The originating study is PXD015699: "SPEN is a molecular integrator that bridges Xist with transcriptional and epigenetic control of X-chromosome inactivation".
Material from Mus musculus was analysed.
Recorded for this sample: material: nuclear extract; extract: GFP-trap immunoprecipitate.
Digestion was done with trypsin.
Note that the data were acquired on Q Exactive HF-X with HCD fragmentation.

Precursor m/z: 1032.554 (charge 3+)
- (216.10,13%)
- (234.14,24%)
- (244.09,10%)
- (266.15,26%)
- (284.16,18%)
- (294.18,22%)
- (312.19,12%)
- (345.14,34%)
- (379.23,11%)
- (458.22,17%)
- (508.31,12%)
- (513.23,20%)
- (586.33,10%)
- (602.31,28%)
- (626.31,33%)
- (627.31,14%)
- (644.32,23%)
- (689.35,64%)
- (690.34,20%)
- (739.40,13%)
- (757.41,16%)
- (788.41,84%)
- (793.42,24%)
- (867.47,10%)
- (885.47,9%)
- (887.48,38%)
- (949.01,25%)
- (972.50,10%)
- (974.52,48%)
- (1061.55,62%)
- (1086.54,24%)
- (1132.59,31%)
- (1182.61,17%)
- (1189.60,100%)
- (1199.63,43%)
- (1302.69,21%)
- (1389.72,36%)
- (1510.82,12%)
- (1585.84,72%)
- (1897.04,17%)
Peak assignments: 216.10 (b2); 234.14 (y2); 244.09 (int(NE)); 266.15 (int(PVS-18)); 284.16 (int(PVS)); 294.18 (int(IPT-18)); 312.19 (int(IPT)); 345.14 (b3); 458.22 (b4); 508.31 (int(PTLPV)); 602.31 (y6); 626.31 (b6-18); 644.32 (b6); 689.35 (y7); 739.40 (b7-18); 757.41 (b7); 788.41 (y8); 793.42 (y17(2+)); 885.47 (b8); 887.48 (y9); 949.01 (y20(2+)); 972.50 (b9); 974.52 (y10); 1061.55 (y11); 1086.54 (b11); 1132.59 (y12); 1182.61 (b12-17); 1189.60 (y13); 1199.63 (b12); 1302.69 (y14); 1389.72 (y15); 1510.82 (b15); 1585.84 (y17); 1897.04 (y20)
Best hit: TNEISVIQSGGIPTLPVSLGASSVVSN[Ammonia-loss]GTISK
Confidence: 70%
Neutral mass: 3094.640 Da